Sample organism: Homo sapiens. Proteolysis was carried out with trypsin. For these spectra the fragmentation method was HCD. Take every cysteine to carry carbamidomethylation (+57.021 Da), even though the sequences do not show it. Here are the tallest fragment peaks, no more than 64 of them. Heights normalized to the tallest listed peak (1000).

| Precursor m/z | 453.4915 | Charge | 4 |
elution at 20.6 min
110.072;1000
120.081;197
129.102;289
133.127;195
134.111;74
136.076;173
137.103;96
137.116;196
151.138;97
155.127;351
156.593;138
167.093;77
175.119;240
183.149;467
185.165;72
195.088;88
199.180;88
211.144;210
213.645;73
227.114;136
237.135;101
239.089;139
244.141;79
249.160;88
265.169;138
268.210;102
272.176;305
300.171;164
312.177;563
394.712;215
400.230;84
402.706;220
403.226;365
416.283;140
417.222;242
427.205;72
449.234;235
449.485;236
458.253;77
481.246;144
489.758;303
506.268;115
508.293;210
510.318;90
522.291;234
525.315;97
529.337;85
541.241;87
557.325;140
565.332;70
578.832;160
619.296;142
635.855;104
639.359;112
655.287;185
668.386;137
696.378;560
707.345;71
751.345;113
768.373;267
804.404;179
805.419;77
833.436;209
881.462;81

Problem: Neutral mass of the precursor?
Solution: 1809.937 Da = 4 × (m/z − 1.00728).

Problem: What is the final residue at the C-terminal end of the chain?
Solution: Arginine, written R.

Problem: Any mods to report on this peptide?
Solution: Yes, record deamidation on N14.

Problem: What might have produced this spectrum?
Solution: SRPLANGHPILNNN(+0.98)HR - 0.98

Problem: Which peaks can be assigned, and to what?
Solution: 175.119 (y1), 312.177 (y2), 156.593 (y2^2+), 427.205 (y3), 655.287 (y5), 768.373 (y6), 881.462 (y7), 489.758 (y8^2+), 244.141 (b2), 525.315 (b5), 639.359 (b6), 696.378 (b7), 833.436 (b8), 417.222 (b8^2+), 522.291 (b10^2+), 578.832 (b11^2+), 635.855 (b12^2+), 751.345 (y6-NH3), 481.246 (y8-NH3^2+), 227.114 (b2-NH3), 668.386 (a7), 449.234 (precursor-NH3^4+), 167.093 (int GH-CO), 183.149 (int PL-CO), 195.088 (int GH), 211.144 (int PL), 110.072 (immonium H), 449.485 (precursor-NH3^4+ isotope)